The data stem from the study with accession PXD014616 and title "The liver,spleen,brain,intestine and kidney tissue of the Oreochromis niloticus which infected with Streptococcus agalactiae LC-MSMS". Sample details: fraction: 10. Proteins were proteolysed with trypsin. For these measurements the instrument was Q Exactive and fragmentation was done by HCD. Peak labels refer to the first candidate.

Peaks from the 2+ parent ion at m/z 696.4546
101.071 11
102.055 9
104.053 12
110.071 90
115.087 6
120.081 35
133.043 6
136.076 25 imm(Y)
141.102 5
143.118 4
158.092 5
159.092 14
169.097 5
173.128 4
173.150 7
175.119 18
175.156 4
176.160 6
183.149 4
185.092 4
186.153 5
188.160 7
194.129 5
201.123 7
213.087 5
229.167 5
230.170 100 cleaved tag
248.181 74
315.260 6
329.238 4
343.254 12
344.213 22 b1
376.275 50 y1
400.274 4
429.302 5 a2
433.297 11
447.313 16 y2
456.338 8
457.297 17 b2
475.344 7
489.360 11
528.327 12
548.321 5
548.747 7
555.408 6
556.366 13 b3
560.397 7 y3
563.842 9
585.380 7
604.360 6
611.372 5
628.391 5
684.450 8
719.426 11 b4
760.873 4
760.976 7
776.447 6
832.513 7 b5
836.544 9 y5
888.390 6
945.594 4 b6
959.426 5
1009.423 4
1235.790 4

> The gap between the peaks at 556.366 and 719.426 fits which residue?
The gap comes to 163.060. The residue that fits is tyrosine (Y), residue mass 163.063.

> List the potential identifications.
#1 [+229.1629]-NLVYLIAK[+229.1629], probability 99%

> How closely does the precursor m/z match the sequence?
Calc. m/z 696.4550, error -0.5 ppm.

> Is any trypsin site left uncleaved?
No missed cleavages.

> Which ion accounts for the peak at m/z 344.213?
For m/z 344.213, the assignment is b1: the first residue (N), charge 1+.